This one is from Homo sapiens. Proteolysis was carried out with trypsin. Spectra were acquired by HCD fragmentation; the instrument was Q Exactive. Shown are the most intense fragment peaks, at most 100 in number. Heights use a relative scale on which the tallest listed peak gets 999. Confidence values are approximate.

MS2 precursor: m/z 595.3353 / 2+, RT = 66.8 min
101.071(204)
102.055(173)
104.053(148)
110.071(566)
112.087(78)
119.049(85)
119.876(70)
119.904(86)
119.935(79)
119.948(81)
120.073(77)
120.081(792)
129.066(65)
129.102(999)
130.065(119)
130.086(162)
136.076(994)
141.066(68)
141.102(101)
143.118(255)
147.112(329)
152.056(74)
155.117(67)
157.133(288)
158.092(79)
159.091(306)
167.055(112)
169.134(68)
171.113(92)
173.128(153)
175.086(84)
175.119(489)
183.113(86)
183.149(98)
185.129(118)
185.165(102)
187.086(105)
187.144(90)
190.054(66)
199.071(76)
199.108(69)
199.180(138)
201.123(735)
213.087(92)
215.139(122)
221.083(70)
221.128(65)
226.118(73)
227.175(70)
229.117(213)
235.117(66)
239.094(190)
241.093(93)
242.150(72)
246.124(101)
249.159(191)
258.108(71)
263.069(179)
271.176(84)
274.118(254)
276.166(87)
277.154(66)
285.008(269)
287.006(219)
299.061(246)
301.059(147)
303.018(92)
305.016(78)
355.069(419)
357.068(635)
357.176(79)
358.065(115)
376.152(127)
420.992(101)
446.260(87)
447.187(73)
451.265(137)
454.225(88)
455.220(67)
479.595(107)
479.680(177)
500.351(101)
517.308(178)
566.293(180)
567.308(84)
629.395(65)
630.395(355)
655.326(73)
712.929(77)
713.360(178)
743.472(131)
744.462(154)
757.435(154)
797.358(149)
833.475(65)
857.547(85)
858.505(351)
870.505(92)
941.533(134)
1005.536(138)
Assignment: ALM[Oxidation]DLLQLTR [90%]
Modified residues: oxidation on M3
Chemical formula: C51H92N14O16S
Calculated mass: 1188.6536 Da
Backbone bonds with an ion: 7 of 9
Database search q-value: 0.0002
From protein: Kinesin-like protein KIF22 (KIF22, Q14807)
Protein positions: 150-159
Neutral mass: 1188.656 Da
Stretches of unproven order: A1-L2, Q7-L8
Fragment ions:
y1	175.119
y2	276.166
y4	517.308
y5	630.395
y6	743.472
y7	858.505
y8	1005.536
b2	185.129
b4	447.187
y1-NH3	158.092
y8-CH4SO	941.533
a2	157.133
Imm-Q	101.071
Imm-M	104.053
Imm-R-NH3	112.087